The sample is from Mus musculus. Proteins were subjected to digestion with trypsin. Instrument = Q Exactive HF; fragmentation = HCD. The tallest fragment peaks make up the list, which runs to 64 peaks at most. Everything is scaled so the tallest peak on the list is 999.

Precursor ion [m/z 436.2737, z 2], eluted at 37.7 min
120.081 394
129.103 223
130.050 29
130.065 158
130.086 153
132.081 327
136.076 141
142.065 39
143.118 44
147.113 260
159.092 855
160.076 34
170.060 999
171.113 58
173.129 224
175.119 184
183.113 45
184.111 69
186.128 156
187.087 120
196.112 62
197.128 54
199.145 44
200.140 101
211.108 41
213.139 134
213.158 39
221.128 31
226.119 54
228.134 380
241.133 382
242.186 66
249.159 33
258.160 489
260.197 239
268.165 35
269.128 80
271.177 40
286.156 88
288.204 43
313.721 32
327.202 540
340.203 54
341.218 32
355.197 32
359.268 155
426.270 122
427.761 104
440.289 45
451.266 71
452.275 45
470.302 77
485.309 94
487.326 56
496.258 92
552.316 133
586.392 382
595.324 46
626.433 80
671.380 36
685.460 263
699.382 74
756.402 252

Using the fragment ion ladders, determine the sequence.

Precursor: m/z 436.2737; charge: 2+; neutral mass: 870.533 Da.

The y-ion series, read from the C-terminus, with a start of 19.018 (water plus a proton):
y1 147.113: +128.095 = K
y2 260.197: +113.084 = L/I
y3 359.268: +99.071 = V
y4 487.326: +128.058 = Q
y5 586.392: +99.066 = V
y6 685.460: +99.068 = V
Last y ion to whole peptide (MH+): 186.08 = W

With a calculated mass of 870.533 Da, WVVQVLK is the matched peptide. These steps cannot tell L from I.

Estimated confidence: 0.99
Annotation:
129.103: y1-H2O
130.086: y1-NH3
147.113: y1
159.092: immonium W
242.186: y2-H2O
258.160: a2
260.197: y2
286.156: b2
327.202: internal VVQ
341.218: internal QVL
359.268: y3
426.270: internal VVQV
427.761: p-NH3^2+
440.289: internal VQVL
470.302: y4-NH3
487.326: y4
496.258: b4-NH3
586.392: y5
595.324: b5-NH3
685.460: y6